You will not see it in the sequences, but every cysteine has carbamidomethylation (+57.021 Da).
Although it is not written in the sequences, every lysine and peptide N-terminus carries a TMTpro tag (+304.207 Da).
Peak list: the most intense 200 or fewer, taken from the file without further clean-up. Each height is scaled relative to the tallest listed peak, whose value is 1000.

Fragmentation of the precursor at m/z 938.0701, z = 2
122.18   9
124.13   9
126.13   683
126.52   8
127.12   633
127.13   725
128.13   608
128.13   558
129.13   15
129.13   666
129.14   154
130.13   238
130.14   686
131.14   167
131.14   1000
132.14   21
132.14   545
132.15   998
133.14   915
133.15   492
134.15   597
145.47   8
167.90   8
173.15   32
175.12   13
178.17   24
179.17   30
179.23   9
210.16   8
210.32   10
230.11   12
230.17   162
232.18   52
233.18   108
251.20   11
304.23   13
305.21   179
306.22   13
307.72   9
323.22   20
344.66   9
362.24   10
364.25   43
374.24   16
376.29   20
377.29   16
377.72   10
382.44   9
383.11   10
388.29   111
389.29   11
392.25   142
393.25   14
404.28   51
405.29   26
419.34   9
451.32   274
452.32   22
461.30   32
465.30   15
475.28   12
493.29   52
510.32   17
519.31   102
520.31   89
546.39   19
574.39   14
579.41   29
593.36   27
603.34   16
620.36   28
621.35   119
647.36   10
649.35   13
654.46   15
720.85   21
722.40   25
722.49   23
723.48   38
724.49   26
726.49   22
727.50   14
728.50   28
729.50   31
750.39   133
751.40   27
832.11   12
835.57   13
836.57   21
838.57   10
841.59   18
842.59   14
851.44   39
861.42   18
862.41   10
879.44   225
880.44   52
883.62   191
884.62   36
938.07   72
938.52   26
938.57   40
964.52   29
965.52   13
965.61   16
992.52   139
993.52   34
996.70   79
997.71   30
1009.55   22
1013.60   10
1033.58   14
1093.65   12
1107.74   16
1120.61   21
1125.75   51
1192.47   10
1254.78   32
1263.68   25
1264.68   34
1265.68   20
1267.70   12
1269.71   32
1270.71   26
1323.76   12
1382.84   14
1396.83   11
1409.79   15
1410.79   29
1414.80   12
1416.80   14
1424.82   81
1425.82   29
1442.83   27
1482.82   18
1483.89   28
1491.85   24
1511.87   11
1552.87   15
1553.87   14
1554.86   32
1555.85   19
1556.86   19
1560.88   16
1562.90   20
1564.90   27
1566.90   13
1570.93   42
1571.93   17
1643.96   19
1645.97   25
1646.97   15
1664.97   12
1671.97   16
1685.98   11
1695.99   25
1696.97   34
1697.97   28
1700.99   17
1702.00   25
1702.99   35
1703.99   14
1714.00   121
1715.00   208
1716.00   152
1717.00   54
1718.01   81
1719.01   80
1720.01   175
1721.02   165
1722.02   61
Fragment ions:
  126.13 reporter ion
  127.12 reporter ion
  127.13 reporter ion
  128.13 reporter ion
  128.13 reporter ion
  129.13 reporter ion
  129.13 reporter ion
  129.14 reporter ion
  130.13 reporter ion
  130.14 reporter ion
  131.14 reporter ion
  131.14 reporter ion
  132.14 reporter ion
  132.14 reporter ion
  132.15 reporter ion
  133.14 reporter ion
  133.15 reporter ion
  134.15 reporter ion
  230.11 int TAG
  305.21 intact tag
  306.22 intact tag isotope
  364.25 a1
  392.25 b1
  393.25 b1 isotope
  451.32 y1
  452.32 y1 isotope
  465.30 a2
  475.28 b2-18
  493.29 b2
  593.36 a4
  603.34 b4-18
  621.35 b4
  722.40 a5
  750.39 b5
  751.40 b5 isotope
  851.44 a6
  861.42 b6-18
  879.44 b6
  880.44 b6 isotope
  883.62 y2
  884.62 y2 isotope
  938.07 p^2+
  938.57 p^2+ isotope
  964.52 a7
  965.52 a7 isotope
  992.52 b7
  993.52 b7 isotope
  996.70 y3
  997.71 y3 isotope
  1107.74 y4-18
  1125.75 y4
  1254.78 y5
  1382.84 y7
  1396.83 a8
  1424.82 b8
  1425.82 b8 isotope
  1483.89 y8
Top candidate: STAGEEIKK
Match probability: 0.99
Mods: only the fixed ones; Theoretical neutral mass: 1874.1295 Da; Matched intensity: 77%; Cleavages seen: 7 of 8; Species: Rattus norvegicus; Residues the ladder does not order: A3-G4

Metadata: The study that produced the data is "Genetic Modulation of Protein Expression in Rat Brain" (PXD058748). This sample is of Rattus norvegicus origin. Proteins were subjected to digestion with trypsin. Note that the data were acquired on Orbitrap Fusion with HCD fragmentation.